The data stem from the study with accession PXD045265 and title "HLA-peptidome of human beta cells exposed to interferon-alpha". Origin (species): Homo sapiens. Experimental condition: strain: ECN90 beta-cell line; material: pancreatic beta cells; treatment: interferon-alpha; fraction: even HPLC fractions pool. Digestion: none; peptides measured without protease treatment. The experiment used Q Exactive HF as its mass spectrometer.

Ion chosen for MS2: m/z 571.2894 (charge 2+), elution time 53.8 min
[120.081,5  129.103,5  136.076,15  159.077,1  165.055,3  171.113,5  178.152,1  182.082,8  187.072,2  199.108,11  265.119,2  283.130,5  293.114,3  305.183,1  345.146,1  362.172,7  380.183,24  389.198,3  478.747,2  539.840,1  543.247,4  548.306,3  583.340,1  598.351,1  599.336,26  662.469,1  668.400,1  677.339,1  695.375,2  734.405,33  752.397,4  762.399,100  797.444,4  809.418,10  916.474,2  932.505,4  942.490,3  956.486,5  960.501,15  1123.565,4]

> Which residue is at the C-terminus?
Tyrosine, symbol Y.

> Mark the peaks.
y(1) +Y 182.082, y(2) +T 283.130, y(3) +P 380.183, y(4) +Y 543.247, b(3) +RTM 389.198, b(5) +PI 599.336, b(6) +Y 762.399, b(8) +PT 960.501, y(2)-H2O 265.119, y(3)-H2O 362.172, b(8)-H2O 942.490, a(6) 734.405, a(8) 932.505, int. PT-CO 171.113, int. PT 199.108, immonium Y 136.076

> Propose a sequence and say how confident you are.
RTMPIYPTY - near certain, 99%